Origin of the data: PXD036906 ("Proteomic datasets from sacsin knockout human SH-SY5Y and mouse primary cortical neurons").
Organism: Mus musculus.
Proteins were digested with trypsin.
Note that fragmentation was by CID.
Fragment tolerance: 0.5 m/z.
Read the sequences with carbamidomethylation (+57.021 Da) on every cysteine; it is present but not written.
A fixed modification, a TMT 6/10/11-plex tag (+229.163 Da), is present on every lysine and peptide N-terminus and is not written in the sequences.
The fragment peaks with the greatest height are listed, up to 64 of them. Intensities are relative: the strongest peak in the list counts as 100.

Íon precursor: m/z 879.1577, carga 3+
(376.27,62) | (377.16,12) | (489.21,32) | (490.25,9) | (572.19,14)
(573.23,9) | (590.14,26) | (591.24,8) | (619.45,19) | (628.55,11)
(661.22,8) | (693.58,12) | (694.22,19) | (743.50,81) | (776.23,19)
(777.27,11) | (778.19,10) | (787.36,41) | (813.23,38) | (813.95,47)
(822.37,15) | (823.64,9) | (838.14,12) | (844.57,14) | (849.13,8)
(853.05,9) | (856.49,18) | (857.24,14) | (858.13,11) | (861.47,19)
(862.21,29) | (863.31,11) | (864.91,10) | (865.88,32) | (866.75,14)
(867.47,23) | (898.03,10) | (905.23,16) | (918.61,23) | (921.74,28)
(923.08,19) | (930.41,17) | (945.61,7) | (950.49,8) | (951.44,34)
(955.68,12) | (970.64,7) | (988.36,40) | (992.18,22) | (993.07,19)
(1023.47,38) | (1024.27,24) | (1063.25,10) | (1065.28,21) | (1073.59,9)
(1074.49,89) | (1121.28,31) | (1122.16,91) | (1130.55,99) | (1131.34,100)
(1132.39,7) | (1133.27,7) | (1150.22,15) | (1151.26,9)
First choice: VIFHPVFSVMVSASEDATIK - 99%
Elemental formula: C116[13C]8H197N25[15N]2O33S; Monoisotopic mass: 2634.4497 Da; Error: +0.6 ppm; Cleavages seen: 12 of 19; Measured neutral mass: 2634.451 Da
Identified fragments:
mz,ion
1130.55,b19^2+
1074.49,b18^2+
743.50,b11^2+
376.27,y1
787.36,b12^2+
988.36,b16^2+
1023.47,b17^2+
865.88,b14^2+
489.21,y2
590.14,y3
992.18,y7
694.22,b10^2+
776.23,y5
930.41,b15^2+
905.23,y6
822.37,b13^2+
955.68,y16^2+
377.16,y1 isotope
777.27,y5 isotope
628.55,b9^2+
1063.25,y8
490.25,y2 isotope
591.24,y3 isotope
661.22,y4